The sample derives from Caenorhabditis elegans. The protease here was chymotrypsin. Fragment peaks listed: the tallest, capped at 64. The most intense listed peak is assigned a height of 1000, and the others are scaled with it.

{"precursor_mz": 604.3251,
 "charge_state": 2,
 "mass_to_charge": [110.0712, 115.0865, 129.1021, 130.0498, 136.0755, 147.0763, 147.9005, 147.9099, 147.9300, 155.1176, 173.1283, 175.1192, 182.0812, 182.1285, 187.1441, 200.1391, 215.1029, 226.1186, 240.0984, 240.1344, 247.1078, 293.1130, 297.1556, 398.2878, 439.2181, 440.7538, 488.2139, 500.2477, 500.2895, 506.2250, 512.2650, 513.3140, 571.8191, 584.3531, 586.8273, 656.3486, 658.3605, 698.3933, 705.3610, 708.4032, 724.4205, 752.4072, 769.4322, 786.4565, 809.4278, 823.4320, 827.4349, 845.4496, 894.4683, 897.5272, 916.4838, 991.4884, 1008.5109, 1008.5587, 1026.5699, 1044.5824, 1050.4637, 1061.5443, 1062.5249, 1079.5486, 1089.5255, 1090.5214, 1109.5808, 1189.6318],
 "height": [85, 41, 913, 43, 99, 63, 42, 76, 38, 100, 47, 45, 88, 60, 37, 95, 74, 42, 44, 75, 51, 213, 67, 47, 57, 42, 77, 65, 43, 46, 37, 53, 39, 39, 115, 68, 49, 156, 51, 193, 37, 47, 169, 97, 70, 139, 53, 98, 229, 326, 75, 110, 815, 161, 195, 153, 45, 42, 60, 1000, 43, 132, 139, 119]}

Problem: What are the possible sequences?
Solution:
  KANADRLKEY	0.99

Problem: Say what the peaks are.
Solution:
mz,ion
182.0812,y1
439.2181,y3
708.4032,y5
823.4320,y6
894.4683,y7
1008.5109,y8
1079.5486,y9
200.1391,b2
500.2477,b5
656.3486,b6
769.4322,b7
897.5272,b8
1026.5699,b9
293.1130,y2-H2O
991.4884,y8-NH3
1061.5443,y9-H2O
1062.5249,y9-NH3
182.1285,b2-H2O
297.1556,b3-NH3
752.4072,b7-NH3
440.7538,b8-NH3++
1008.5587,b9-H2O
398.2878,int RLK
513.3140,int DRLK
136.0755,imm. Y

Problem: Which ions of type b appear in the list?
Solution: b2, b5, b6, b7, b8 and b9.